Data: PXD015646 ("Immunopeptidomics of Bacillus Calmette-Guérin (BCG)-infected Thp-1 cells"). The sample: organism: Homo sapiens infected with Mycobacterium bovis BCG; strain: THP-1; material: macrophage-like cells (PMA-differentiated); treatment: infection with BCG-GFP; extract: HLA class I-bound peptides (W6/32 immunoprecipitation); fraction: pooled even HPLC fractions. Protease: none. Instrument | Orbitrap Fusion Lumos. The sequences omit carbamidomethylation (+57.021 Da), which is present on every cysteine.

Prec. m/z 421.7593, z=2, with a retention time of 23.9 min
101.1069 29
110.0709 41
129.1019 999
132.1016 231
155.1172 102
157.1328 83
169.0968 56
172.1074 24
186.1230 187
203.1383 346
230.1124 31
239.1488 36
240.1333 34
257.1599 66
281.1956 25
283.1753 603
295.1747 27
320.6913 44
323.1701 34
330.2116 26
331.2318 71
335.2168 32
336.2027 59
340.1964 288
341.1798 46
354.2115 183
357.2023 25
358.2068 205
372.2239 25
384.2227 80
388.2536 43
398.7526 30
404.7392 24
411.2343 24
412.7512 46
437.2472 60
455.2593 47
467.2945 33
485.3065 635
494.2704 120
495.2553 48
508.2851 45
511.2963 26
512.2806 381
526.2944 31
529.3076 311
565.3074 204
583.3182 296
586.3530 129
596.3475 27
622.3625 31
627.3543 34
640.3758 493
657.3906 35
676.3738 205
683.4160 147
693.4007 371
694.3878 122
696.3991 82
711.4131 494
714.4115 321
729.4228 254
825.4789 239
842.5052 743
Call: KGATPGKAL
Confidence: very high
Modifications: none | Molecular formula: C37H67N11O11 | Calculated monoisotopic mass: 841.5022 Da | Error: +2.2 ppm | Matched intensity: 68% | Bonds covered: 8 of 8 | Source protein: Nucleolin (NCL, P19338)
Fragment assignments: {"a1": 101.1069, "y1": 132.1016, "b2-17": 169.0968, "b2": 186.1230, "y2": 203.1383, "internal-GAT": 230.1124, "b3-18": 239.1488, "b3-17": 240.1333, "b3": 257.1599, "internal-PGK": 283.1753, "b7(2+)": 320.6913, "a4": 330.2116, "y3": 331.2318, "b4-18": 340.1964, "b4-17": 341.1798, "internal-PGKA": 354.2115, "b4": 358.2068, "internal-TPGK": 384.2227, "y4": 388.2536, "prec-18(2+)": 412.7512, "b5-18": 437.2472, "b5": 455.2593, "y5": 485.3065, "b6-18": 494.2704, "b6-17": 495.2553, "b6": 512.2806, "y6": 586.3530, "b7-18": 622.3625, "b7": 640.3758, "y7": 657.3906, "a8": 683.4160, "b8-18": 693.4007, "b8-17": 694.3878, "y8-18": 696.3991, "b8": 711.4131, "y8": 714.4115, "prec": 842.5052}